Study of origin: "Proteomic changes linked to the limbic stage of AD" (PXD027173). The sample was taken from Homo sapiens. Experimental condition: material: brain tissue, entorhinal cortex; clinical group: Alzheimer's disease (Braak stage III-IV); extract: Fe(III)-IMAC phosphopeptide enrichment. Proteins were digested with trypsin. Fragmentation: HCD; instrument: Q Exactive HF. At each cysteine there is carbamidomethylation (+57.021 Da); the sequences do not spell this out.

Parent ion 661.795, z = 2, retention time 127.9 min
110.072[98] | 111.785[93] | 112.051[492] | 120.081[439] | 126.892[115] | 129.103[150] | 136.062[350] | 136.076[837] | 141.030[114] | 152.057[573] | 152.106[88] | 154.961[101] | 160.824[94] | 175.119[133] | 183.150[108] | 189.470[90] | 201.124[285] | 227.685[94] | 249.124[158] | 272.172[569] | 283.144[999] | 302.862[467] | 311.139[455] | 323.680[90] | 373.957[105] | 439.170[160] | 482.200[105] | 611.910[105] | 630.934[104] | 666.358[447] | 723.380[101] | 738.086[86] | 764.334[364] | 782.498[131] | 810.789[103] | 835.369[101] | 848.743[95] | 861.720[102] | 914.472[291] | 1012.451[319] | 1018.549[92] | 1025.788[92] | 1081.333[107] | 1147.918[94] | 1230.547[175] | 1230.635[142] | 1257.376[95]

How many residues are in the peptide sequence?
Number of residues: 10.

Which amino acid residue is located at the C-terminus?
R = arginine.

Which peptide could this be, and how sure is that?
YFFTPLDS[Phospho]PR
Estimated confidence: firm

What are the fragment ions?
mz,ion
120.081,imm. F
136.076,imm. Y
175.119,y1
249.124,internal FT
272.172,y2
283.144,a2
311.139,b2
439.170,y3
666.358,y6-H3PO4
764.334,y6
914.472,y8-H3PO4
1012.451,y8

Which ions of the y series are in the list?
y1, y2, y3, y6 and y8.

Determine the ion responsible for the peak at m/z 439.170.
It is y3 at m/z 439.170: the last 3 residues (SPR), charge 1+.

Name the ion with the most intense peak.
For m/z 283.144, the assignment is a2: the first 2 residues (YF), charge 1+, minus CO.

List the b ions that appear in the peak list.
b2.